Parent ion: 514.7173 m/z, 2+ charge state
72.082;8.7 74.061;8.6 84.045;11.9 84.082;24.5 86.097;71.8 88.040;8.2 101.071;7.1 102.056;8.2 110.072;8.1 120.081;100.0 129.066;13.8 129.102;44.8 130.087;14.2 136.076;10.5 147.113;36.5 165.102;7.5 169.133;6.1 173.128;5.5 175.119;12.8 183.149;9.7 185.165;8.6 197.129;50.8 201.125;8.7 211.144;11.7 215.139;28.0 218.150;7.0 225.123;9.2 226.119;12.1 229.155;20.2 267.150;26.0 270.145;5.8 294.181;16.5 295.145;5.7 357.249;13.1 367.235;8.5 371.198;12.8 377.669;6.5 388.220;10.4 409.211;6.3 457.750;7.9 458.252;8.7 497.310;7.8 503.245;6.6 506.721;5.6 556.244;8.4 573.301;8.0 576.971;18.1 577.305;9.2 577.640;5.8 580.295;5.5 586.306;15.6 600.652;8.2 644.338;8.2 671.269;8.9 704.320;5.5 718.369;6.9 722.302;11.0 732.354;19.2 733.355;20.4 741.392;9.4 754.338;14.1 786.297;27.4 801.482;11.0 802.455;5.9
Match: EIDDM[+15.9949]DFK
Est. probability: 99%
Modifications: oxidation on M5 | Formula: C43H65N9O18S | Monoisotopic mass: 1027.4168 Da | Precursor mass error: +3.1 ppm | Share of listed intensity explained: 46% | Bonds covered: 6 of 7 | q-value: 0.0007 | Source protein: Pre-rRNA-processing protein ESF1 (ESF1, Q06344) | Residues: 355-362 | Residues the ladder does not order: E1-I2
Fragment assignments: imm(E-18) = 84.05; imm(K-17) = 84.08; imm(L/I) = 86.10; imm(D) = 88.04; a(1) = 102.06; imm(F) = 120.08; y(1)-18 = 129.10; y(1)-17 = 130.09; y(1) = 147.11; a(2) = 215.14; b(2)-18 = 225.12; y(2) = 294.18; y(3) = 409.21; y(4) = 556.24; y(5) = 671.27; y(6)-64 = 722.30; y(6) = 786.30

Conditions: The material is from Saccharomyces cerevisiae. The sample: treatment: anti-FLAG pull-down (bait Xrn1-FLAG); extract: SDS-PAGE in-gel tryptic digest. The protein sample was treated with trypsin for digestion. Recorded with HCD fragmentation (instrument: Q Exactive).